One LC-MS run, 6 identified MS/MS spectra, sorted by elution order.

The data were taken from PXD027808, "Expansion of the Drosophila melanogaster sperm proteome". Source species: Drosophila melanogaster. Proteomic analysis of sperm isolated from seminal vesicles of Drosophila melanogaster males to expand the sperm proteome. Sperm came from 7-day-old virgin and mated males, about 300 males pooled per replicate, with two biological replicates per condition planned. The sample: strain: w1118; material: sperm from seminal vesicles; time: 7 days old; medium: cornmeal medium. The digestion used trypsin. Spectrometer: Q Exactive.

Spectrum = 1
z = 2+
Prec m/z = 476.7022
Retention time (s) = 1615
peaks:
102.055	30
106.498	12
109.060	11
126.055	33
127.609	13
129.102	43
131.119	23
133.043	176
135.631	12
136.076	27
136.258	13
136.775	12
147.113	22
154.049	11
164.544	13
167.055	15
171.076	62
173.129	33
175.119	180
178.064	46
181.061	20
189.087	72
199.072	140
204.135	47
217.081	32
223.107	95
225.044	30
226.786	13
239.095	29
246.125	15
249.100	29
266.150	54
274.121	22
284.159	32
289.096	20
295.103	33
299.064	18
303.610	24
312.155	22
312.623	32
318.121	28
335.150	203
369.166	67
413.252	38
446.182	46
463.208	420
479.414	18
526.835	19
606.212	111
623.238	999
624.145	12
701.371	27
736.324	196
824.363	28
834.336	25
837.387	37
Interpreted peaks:
mz,ion
102.055,a_1
133.043,imm C(cam)
175.119,y_1
189.087,a_2
199.072,b_2-H2O
217.081,b_2
246.125,internal IC[+57.0215]-CO
274.121,internal IC[+57.0215]
289.096,internal C[+57.0215]Q
303.610,y_4-NH3(2+)
312.155,b_3-H2O
318.121,y_2-NH3
335.150,y_2
446.182,y_3-NH3
463.208,y_3
606.212,y_4-NH3
623.238,y_4
736.324,y_5
Sequence: ESIC[+57.0215]QC[+57.0215]R
Confidence: 99%
Lower-ranked matches: none in contention
Precursor error: -0.4 ppm
Intensity explained: 71%
Stretches of unproven order: E1-S2

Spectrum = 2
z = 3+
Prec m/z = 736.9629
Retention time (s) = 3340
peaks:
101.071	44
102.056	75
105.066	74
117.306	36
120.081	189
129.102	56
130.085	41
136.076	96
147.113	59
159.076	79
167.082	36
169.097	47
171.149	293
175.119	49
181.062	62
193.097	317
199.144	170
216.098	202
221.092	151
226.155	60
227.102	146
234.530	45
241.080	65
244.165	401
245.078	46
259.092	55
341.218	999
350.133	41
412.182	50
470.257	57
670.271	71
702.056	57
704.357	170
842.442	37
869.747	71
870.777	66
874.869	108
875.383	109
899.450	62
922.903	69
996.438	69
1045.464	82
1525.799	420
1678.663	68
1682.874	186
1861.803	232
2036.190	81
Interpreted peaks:
mz,ion
101.071,imm Q
102.056,imm E
120.081,imm F
129.102,y_1-H2O
130.085,y_1-NH3
147.113,y_1
159.076,a_2
226.155,y_2-H2O
244.165,y_2
341.218,y_3
412.182,internal PEGQ
470.257,y_4
670.271,internal PEGQEE
704.357,y_6
Sequence: DAPEGQEEEDEEM[+15.9949]SFEPPK
Confidence: 90%
Lower-ranked matches: none in contention
Precursor error: -0.9 ppm
Intensity explained: 39%
Stretches of unproven order: D1-M13, S14-F15

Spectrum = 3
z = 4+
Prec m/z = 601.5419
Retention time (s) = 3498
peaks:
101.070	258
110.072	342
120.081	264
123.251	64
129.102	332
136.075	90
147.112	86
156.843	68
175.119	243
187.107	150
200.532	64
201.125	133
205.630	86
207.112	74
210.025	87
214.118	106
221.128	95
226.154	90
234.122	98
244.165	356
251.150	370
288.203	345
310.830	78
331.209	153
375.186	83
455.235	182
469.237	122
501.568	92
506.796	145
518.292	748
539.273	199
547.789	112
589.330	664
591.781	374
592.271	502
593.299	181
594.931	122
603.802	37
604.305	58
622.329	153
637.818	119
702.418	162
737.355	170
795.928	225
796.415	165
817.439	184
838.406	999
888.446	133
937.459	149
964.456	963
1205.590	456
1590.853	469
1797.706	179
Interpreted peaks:
mz,ion
101.070,imm Q
110.072,imm H
136.075,imm Y
175.119,y_1
331.209,y_3
469.237,y_8(2+)
539.273,b_9(2+)
622.329,y_5
737.355,y_6
838.406,y_7
937.459,y_8
964.456,b_8
1205.590,b_10
Sequence: HREGENIQLQC[+57.0215]TVTDQYGVR
Confidence: 90%
Lower-ranked matches: none in contention
Precursor error: -0.5 ppm
Intensity explained: 35%
Stretches of unproven order: H1-Q8, C11-T12, Q16-Y17, G18-V19

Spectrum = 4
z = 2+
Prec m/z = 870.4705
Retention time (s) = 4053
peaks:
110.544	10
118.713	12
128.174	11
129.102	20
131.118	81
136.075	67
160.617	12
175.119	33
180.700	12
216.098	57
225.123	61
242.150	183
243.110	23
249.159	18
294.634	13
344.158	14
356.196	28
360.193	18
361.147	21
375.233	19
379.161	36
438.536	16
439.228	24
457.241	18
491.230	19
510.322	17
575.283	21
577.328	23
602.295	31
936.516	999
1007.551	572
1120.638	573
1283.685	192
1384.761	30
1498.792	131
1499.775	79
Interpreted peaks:
mz,ion
136.075,imm Y
175.119,y_1
216.098,internal NT
225.123,b_2-NH3
242.150,b_2
243.110,internal QN
344.158,internal QNT
356.196,b_3
360.193,internal PVY
375.233,y_3
379.161,internal NTY
439.228,b_4-H2O
457.241,b_4
577.328,y_5
602.295,b_5-H2O
936.516,y_8
1007.551,y_9
1120.638,y_10
1384.761,y_12
1498.792,y_13
Sequence: LQNTYLAPVYTTSLR
Confidence: 99%
Lower-ranked matches: none in contention
Precursor error: +0.6 ppm
Intensity explained: 84%
Stretches of unproven order: L1-Q2, P8-Y10, S13-L14

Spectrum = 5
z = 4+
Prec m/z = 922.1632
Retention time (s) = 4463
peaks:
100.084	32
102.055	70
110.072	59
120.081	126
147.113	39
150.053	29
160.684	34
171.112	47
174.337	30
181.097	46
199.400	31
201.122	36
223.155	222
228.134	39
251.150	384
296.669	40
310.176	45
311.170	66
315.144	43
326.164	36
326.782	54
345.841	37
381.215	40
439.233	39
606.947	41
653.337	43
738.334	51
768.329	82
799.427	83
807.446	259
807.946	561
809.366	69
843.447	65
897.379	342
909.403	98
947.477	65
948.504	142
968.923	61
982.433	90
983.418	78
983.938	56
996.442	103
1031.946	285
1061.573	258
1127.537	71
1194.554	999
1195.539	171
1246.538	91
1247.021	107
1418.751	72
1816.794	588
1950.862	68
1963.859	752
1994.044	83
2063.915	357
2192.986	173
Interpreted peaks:
mz,ion
102.055,imm E
110.072,imm H
120.081,imm F
147.113,y_1
201.122,internal TV
223.155,a_2
228.134,internal VQ
251.150,b_2
310.176,y_2
381.215,y_3
738.334,b_12(2+)
768.329,y_6
897.379,y_7
982.433,b_16(2+)
983.938,y_17-H2O(2+)
996.442,y_8
1127.537,b_9
1194.554,y_10
1246.538,b_21(2+)
1816.794,b_15
1963.859,b_16
2192.986,y_19-H2O
Sequence: HLPM[+15.9949]VQEEFPHNPEDFVEANDPTVEEEEAYK
Confidence: 90%
Lower-ranked matches: none in contention
Precursor error: +0.9 ppm
Intensity explained: 56%
Stretches of unproven order: H1-L2, P3-F9, P10-N12, P13-D15, V17-D21, P22-T23

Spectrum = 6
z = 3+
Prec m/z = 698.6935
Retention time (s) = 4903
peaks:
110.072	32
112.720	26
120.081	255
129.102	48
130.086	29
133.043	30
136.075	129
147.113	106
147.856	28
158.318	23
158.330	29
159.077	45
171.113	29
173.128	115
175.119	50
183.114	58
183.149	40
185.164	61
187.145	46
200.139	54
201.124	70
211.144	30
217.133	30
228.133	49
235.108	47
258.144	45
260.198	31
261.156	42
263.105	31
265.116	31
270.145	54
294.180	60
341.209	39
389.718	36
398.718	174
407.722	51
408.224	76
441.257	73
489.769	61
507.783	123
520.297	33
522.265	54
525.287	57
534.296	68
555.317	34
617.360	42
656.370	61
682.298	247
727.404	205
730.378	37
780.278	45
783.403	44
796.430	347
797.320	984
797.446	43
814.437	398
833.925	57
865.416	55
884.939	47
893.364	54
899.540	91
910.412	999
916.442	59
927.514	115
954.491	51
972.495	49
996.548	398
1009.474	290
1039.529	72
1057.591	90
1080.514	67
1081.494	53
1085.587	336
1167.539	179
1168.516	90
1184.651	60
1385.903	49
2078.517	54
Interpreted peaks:
mz,ion
120.081,imm F
129.102,y_1-H2O
130.086,y_1-NH3
133.043,imm C(cam)
147.113,y_1
159.077,internal AS
171.113,internal GI
173.128,internal SI-CO
183.114,internal SI-H2O
201.124,internal SI
258.144,internal SAV
294.180,y_2
398.718,b_8-H2O(2+)
407.722,b_8(2+)
408.224,y_3
507.783,b_10(2+)
522.265,y_4
534.296,b_11-H2O(2+)
555.317,b_5
656.370,b_6
682.298,y_5
727.404,b_7
796.430,b_8-H2O
797.320,y_6
814.437,b_8
910.412,y_7
927.514,b_9
996.548,b_10-H2O
1009.474,y_8
1057.591,a_11
1080.514,y_9
1085.587,b_11
1167.539,y_10
1184.651,b_12
Sequence: LRDGITASISAVLDC[+57.0215]NNFK
Confidence: 99%
Lower-ranked matches: none in contention
Precursor error: +0.5 ppm
Intensity explained: 74%
Stretches of unproven order: L1-I5